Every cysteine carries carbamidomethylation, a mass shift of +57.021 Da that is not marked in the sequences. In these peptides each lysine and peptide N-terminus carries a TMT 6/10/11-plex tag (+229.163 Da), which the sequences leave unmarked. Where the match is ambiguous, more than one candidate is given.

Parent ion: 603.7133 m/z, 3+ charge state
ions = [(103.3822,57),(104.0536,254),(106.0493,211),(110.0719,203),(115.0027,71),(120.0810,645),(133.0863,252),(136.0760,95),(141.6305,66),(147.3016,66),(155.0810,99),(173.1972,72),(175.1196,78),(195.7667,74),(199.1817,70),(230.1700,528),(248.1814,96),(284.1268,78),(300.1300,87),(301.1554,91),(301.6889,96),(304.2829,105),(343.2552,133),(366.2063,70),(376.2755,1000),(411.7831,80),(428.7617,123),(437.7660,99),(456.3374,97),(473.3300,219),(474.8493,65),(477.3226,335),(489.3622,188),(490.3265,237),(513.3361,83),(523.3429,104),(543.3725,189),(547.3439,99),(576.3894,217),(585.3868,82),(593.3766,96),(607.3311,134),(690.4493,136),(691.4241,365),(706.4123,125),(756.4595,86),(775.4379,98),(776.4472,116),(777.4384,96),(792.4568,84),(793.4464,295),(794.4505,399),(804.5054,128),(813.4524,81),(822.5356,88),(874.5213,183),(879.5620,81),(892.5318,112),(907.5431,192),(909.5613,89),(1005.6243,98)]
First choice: LTVFTTLIDVTK [0.99]
Modified residues: only the fixed ones; Chemical formula: C79[13C]8H147N15[15N]2O23; Mass error: +6.4 ppm; Explained intensity: 41%; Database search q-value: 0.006; Source protein: Acid ceramidase (Asah1, Q6P7S1); Location: 366-377; Observed mass: 1808.118 Da
Peak identities:
ion	m/z
y1	376.2755
imm. F	120.0810
tag ion	230.1700
y4	691.4241
y2	477.3226
y3	576.3894
b3	543.3725
b6-H2O	874.5213
b4	690.4493
b1	343.2552
y5	804.5054
b6	892.5318
b7	1005.6243

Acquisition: Biological source: Rattus norvegicus. Protease used: trypsin. Mass spectrometer Q Exactive HF, fragmentation HCD.